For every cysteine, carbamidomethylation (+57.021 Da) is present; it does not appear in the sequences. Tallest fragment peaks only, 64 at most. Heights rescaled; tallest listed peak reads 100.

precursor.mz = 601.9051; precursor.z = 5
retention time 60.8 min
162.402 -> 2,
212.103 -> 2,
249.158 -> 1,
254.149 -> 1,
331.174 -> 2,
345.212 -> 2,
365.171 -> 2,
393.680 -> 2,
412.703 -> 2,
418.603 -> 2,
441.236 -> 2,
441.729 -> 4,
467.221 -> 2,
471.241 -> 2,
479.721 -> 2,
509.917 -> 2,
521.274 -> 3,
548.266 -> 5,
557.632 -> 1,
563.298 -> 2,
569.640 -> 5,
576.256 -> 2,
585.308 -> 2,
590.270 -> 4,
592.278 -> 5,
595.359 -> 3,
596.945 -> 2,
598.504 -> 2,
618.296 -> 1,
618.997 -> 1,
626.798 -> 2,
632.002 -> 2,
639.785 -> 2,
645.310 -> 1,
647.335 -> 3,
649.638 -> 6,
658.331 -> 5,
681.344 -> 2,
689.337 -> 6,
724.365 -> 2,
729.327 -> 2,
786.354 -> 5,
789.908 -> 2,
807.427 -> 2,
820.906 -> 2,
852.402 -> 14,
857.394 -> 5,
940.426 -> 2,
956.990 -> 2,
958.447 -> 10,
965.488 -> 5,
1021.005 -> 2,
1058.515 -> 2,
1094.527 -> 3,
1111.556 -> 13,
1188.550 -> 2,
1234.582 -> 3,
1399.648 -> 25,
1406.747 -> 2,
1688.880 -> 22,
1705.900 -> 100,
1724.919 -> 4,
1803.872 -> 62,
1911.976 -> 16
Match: LSDHHVYLEGTLLKPNMVTAGHSCPTK
Conf.: 0.99
Modified residues: only the fixed ones
Precursor error: -0.3 ppm
Matched intensity: 32%
Cleavages seen: 17 of 26
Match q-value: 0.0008
Precursor neutral mass: 3004.489 Da
Specificity: one end was not made by the enzyme
Residues the ladder does not order: L1-H5, P15-N16, M17-V18, S23-C24, P25-K27
Peak identities: 1399.65 y13, 1911.98 y18, 852.40 b7, 958.45 y9, 689.34 b6, 592.28 y5, 786.35 y7, 857.39 y8, 965.49 b8, 590.27 b5, 1234.58 b11-H2O, 1094.53 b9, 598.50 parent-NH3^5+, 820.91 y15^2+, 365.17 y6^2+, 940.43 y9-H2O, 1188.55 y11, 345.21 y3, 1021.01 y19^2+, 585.31 y16^3+, 393.68 y7^2+, 626.80 b11^2+, 479.72 y9^2+, 509.92 y14^3+, 471.24 KPNM internal, 467.22 y13^3+, 729.33 y6, 619.00 y17^3+

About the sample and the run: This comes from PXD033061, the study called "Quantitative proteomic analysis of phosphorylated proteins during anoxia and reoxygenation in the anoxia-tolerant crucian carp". The origin of the sample is Carassius carassius. Conditions of this sample: material: brain; extract: phosphopeptides (TiO2 enrichment). The protease here was trypsin. Recorded on Q Exactive.